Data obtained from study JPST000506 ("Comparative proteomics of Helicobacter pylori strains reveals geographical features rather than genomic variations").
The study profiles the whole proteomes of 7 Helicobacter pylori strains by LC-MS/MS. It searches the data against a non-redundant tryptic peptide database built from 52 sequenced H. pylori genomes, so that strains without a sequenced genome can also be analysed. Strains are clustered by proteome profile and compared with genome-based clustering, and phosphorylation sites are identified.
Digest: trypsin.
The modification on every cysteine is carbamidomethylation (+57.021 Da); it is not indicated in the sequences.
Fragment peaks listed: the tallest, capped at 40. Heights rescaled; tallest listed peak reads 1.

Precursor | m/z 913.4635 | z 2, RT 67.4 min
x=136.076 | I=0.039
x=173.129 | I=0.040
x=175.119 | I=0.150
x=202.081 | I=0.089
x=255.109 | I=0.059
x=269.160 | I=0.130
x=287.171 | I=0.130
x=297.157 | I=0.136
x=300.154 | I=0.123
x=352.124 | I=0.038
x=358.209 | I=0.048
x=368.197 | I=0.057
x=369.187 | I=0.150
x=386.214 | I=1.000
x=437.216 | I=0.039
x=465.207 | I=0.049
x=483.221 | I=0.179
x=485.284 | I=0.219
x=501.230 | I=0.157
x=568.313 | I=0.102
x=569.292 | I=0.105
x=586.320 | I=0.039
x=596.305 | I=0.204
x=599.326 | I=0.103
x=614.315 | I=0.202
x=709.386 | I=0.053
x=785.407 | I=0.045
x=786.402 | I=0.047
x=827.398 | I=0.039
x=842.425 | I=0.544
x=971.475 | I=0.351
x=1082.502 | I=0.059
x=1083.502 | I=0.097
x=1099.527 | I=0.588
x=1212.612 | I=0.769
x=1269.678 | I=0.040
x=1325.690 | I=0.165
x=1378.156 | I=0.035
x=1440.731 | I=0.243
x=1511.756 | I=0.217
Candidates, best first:
  GGSIADIIQEGWNVPNR: firm
Modified residues: none; Molecular formula: C79H124N24O26; Monoisotopic mass: 1824.9119 Da; Precursor mass error: +0.3 ppm; Backbone bonds with an ion: 11 of 16; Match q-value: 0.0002; Taxon: Helicobacter pylori
Assigned peaks: 175.119 y1; 485.284 y4; 599.326 y5; 785.407 y6; 842.425 y7; 971.475 y8; 1099.527 y9; 1212.612 y10; 1325.690 y11; 1511.756 y13; 202.081 b3; 501.230 b6; 614.315 b7; 369.187 y3-NH3; 1082.502 y9-NH3; 297.157 b4-H2O; 368.197 b5-H2O; 483.221 b6-H2O; 596.305 b7-H2O; 709.386 b8-H2O; 586.320 a7; 300.154 int(IAD)